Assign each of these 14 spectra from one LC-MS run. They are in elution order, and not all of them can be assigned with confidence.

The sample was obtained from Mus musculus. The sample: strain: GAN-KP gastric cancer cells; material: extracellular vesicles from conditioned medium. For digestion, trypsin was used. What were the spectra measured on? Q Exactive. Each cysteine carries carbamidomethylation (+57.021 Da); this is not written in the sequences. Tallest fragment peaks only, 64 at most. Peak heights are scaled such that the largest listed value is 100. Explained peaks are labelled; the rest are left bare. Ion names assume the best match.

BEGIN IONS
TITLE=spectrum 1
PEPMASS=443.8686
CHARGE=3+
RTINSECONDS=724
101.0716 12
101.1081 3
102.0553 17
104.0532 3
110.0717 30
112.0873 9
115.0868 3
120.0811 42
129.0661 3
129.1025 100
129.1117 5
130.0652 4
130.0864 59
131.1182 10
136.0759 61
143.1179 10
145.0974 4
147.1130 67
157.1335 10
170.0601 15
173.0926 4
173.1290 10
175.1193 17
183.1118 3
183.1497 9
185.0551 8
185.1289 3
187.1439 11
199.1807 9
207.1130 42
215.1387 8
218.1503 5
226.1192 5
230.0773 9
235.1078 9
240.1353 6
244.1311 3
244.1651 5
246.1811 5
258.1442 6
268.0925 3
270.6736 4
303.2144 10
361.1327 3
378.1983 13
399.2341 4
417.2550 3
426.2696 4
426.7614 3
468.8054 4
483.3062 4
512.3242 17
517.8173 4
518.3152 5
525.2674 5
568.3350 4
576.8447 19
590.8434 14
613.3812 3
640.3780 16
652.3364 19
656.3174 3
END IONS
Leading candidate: no confident match

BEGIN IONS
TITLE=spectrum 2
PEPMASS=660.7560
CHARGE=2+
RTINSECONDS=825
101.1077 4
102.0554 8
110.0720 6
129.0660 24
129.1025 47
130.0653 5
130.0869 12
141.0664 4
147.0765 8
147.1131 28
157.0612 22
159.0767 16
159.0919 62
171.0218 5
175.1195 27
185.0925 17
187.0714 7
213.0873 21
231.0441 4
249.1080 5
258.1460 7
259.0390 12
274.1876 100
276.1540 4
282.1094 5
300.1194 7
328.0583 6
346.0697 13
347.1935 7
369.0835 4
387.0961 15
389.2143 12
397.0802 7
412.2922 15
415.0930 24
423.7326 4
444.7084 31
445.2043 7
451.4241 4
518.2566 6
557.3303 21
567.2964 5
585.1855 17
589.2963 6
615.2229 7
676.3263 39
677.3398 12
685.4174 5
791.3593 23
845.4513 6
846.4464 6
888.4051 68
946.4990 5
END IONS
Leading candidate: no peptide assigned

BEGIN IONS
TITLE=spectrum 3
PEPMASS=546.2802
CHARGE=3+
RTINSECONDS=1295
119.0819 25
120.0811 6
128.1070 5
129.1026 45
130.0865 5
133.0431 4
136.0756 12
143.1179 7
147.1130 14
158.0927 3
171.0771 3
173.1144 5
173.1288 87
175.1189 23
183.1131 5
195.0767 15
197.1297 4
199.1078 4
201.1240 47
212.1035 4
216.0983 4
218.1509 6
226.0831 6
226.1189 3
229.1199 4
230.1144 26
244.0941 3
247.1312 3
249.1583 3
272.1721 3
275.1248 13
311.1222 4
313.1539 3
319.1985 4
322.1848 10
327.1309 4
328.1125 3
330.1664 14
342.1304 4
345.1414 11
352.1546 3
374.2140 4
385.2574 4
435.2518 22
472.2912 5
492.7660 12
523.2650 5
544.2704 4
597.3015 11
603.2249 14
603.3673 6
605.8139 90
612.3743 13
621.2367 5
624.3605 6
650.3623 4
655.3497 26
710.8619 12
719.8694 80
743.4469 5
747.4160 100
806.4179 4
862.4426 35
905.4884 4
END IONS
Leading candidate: unassigned

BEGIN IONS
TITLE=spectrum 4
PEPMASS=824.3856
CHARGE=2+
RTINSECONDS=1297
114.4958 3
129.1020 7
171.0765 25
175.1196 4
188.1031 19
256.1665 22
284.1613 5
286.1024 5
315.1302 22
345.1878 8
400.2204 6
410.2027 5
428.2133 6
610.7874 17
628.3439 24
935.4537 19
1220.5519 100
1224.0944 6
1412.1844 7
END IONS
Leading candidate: no reliable match

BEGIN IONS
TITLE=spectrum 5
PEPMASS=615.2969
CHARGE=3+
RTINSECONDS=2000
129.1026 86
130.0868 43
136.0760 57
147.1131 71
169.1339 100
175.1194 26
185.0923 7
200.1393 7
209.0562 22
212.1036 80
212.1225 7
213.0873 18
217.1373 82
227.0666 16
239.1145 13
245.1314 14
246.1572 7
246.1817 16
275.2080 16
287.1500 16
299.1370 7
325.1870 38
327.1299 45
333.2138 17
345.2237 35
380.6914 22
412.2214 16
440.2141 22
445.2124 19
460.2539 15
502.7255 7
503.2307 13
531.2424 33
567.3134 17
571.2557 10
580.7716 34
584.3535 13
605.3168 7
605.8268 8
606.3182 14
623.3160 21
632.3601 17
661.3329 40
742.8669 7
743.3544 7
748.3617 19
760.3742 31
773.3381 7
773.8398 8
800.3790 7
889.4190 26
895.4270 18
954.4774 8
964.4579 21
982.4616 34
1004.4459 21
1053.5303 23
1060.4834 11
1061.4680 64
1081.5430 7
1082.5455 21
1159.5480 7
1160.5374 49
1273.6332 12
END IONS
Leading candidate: unidentified

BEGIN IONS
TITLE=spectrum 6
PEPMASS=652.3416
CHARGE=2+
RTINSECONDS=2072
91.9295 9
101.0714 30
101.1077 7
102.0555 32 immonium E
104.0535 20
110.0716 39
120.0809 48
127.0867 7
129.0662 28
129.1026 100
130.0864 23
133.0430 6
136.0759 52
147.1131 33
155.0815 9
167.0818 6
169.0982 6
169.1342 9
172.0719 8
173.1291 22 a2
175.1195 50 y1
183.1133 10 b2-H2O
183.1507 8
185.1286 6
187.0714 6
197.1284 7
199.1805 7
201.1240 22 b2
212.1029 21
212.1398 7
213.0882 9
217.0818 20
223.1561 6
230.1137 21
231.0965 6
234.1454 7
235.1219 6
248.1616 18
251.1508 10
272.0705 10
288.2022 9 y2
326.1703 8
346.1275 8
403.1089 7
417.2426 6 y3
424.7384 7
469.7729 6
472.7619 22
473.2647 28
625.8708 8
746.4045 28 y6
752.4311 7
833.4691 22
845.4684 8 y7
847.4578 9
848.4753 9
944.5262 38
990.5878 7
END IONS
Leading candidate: LSEEVSELELR
Estimated confidence: fairly high, 85%

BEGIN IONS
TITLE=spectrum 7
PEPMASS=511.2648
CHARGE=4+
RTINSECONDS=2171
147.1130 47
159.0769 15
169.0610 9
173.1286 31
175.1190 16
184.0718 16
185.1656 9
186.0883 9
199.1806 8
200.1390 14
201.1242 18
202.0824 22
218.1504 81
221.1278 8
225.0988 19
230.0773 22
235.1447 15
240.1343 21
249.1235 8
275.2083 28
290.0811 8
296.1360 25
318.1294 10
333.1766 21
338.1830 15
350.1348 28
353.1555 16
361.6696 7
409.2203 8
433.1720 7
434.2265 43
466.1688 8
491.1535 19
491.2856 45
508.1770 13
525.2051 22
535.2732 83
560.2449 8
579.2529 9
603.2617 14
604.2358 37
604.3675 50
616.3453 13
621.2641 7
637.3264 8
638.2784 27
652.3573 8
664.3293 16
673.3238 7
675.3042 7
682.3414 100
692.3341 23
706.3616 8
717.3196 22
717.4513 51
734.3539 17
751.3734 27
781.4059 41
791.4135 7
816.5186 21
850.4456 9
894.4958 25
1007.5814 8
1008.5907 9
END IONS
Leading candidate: no confident match

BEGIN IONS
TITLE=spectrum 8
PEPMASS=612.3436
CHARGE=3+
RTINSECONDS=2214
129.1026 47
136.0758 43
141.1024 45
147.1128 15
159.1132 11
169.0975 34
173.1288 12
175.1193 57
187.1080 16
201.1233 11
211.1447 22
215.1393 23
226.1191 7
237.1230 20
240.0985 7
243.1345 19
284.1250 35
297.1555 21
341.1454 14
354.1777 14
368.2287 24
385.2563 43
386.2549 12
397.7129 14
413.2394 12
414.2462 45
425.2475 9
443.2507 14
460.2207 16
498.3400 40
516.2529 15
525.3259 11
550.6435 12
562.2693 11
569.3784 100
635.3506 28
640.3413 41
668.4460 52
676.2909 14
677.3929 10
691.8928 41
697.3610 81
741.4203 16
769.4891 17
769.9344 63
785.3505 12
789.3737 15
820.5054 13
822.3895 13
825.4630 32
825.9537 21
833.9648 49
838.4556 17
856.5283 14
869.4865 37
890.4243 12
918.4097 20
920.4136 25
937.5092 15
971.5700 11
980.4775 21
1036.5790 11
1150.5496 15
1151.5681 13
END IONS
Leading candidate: no confident match

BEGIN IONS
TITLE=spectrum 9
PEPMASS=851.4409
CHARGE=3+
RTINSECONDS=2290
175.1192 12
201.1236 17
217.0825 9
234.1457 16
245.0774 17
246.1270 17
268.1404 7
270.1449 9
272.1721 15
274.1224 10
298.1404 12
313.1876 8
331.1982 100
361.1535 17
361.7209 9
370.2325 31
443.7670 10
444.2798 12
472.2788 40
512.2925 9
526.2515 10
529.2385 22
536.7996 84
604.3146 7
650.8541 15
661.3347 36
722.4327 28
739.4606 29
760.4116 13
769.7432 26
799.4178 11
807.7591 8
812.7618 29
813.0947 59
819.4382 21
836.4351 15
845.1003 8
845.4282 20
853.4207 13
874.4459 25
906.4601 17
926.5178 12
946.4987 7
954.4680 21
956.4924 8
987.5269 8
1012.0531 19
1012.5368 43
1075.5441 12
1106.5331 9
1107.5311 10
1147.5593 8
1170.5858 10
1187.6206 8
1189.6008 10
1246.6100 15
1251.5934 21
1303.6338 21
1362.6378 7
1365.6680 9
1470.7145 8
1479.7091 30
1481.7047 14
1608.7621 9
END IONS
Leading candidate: no reliable match

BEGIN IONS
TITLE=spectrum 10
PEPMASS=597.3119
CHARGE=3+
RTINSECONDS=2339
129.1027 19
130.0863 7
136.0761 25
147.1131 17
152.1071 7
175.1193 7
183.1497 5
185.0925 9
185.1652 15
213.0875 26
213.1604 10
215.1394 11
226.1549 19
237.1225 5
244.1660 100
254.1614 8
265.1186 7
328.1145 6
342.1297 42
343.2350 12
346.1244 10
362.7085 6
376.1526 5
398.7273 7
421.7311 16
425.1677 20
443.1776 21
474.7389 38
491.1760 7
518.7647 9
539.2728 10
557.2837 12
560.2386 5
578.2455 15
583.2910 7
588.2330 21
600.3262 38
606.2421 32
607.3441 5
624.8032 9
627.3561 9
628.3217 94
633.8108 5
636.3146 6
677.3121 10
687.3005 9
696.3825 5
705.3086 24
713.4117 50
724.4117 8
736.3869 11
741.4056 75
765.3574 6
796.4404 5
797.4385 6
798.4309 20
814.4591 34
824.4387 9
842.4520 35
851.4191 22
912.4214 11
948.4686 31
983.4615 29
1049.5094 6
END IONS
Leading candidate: unidentified

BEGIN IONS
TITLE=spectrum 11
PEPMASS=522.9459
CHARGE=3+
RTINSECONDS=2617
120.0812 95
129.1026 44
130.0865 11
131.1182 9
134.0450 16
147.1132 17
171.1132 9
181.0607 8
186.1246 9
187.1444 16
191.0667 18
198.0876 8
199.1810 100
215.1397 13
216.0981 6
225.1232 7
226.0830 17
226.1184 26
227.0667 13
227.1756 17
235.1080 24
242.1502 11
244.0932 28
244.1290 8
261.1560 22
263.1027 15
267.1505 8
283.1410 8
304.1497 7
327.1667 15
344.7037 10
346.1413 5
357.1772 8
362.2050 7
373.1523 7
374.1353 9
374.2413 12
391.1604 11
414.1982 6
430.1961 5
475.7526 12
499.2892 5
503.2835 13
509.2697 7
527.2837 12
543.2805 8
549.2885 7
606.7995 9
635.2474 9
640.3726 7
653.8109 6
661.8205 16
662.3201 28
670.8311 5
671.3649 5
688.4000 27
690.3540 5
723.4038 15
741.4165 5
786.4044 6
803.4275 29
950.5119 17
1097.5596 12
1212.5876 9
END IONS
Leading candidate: unidentified

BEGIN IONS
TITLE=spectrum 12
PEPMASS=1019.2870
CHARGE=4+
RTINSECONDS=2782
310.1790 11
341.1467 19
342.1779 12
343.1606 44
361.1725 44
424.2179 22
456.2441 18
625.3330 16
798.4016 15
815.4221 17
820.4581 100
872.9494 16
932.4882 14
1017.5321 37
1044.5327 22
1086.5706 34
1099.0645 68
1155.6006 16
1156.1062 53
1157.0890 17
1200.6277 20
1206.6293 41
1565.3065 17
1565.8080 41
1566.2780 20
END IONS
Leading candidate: unidentified

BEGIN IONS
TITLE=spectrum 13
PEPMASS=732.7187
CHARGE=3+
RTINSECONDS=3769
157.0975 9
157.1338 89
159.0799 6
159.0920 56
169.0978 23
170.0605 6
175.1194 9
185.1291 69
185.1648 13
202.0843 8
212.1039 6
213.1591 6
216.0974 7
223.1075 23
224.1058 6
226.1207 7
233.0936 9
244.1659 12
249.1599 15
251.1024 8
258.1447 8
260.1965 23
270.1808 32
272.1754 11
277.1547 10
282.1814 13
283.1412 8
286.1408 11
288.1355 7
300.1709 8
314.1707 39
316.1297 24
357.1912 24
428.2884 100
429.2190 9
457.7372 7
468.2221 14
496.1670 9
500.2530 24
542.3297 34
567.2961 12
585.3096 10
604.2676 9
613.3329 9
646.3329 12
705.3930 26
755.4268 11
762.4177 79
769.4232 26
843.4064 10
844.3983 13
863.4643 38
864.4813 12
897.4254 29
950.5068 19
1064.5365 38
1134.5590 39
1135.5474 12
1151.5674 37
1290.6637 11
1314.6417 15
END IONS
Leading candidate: unidentified

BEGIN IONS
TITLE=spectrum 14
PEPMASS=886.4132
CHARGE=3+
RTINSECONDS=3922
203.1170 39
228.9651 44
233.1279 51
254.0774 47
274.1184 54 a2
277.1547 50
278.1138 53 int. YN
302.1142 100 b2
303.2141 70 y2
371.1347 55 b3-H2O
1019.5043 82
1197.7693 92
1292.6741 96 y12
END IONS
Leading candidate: DWSFPYEYNYGLQGGMAFLDKR
Estimated confidence: low, 60%